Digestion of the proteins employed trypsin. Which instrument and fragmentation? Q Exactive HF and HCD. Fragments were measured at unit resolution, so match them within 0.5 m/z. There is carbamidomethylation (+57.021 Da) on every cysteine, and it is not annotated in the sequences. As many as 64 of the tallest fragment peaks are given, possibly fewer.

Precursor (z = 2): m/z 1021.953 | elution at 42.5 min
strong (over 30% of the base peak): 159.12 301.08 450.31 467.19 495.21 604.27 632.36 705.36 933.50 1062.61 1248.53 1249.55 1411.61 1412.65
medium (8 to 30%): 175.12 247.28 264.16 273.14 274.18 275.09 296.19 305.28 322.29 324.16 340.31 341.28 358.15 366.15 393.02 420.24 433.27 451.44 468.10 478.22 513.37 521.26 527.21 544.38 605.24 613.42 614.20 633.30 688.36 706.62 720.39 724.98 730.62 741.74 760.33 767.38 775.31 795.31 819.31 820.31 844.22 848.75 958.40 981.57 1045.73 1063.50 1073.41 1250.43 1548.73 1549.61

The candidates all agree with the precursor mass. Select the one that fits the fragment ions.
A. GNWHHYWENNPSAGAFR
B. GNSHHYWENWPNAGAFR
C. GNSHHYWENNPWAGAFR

GNWHHYWENNPSAGAFR (A). Number of matched b and y ions: 20 for A, 5 for B and 5 for C.

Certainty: 99%
Peak labels: 159.12 = Imm-W | 175.12 = y1 | 322.29 = y2 | 358.15 = b3 | 433.27 = y4-NH3 | 450.31 = y4 | 451.44 = y4 isotope | 467.19 = y9(2+) or a4 | 478.22 = b4-NH3 | 495.21 = b4 | 521.26 = y5 | 604.27 = a5 | 614.20 = b5-H2O | 632.36 = b5 | 688.36 = y7-NH3 | 705.36 = y7 | 706.62 = y12(2+) | 767.38 = a6 | 775.31 = y13(2+) | 795.31 = b6 | 819.31 = y8 | 820.31 = y8 isotope | 933.50 = y9 | 1062.61 = y10 | 1063.50 = y10 isotope | 1248.53 = y11 | 1249.55 = y11 isotope | 1411.61 = y12 | 1548.73 = y13 | 1549.61 = y13 isotope